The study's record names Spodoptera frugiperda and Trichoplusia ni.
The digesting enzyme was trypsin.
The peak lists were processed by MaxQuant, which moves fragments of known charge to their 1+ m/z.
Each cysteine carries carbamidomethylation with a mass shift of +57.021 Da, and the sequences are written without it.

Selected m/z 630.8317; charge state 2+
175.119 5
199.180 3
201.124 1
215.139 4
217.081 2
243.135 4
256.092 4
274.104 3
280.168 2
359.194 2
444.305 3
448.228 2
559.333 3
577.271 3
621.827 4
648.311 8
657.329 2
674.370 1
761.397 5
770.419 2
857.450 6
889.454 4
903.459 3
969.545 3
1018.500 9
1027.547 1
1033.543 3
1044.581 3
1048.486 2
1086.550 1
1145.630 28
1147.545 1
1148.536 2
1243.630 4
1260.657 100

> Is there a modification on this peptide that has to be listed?
No, there is none to report.

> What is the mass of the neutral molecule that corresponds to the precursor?
The expression (m/z − 1.00728) × 2 evaluates to 1259.649 Da.

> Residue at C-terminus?
R, that is, arginine.

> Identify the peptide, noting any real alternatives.
DTGLSLDDLRR
How sure: 99%

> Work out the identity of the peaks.
y1 (175.12) | b2 (217.08) | b3-18 (256.09) | b3 (274.10) | internal TGLS (359.19) | y3 (444.31) | y4 (559.33) | parent-18^2+ (621.83) | y5-17 (657.33) | y6-17 (770.42) | y7-17 (857.45) | y8-18 (969.55) | y9-17 (1027.55) | y9 (1044.58) | b10 (1086.55) | y10 (1145.63) | parent (1260.66)

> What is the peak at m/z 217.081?
The identity of the m/z 217.081 peak is b2: the first 2 residues (DT), charge 1+.

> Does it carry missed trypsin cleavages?
Yes: after R10 (1 in all).